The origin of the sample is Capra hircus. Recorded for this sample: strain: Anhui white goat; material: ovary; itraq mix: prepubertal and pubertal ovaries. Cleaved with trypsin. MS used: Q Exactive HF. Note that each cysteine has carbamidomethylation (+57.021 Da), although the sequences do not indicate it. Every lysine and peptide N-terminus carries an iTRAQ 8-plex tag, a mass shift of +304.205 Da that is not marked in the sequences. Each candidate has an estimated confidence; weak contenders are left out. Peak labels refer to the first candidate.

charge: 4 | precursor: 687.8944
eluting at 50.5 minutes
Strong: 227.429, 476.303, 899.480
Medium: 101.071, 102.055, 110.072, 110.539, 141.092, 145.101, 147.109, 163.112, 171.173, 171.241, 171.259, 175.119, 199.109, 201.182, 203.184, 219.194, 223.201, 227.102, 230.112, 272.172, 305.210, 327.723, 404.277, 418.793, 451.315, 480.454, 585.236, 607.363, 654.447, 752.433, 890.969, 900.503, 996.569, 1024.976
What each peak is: 175.119 y1, 272.172 y2, 654.447 y5, 327.723 y5²⁺, 900.503 y7, 607.363 y10²⁺, 899.480 y15²⁺, 404.277 b1, 418.793 b2²⁺, 476.303 b3²⁺, 752.433 y6-NH3, 996.569 y8-NH3, 890.969 y15-NH3²⁺, 199.109 PE-CO internal, 227.102 PE internal, 230.112 TQ internal, 101.071 immonium Q, 102.055 immonium E, 305.210 tag ion
Top hit: VKDPETQETVLMDLIRPR (confidence 90%)
Mass error: +0.7 ppm; Explained intensity: 57%; Bonds covered: 8 of 17; Protein match: Centromere protein C (CENPC, A0A8C2PMG3); Protein positions: 992-1009; Precursor neutral mass: 2747.548 Da; Order not shown by the fragments: P4-E8, T9-L11, M12-D13, L14-R16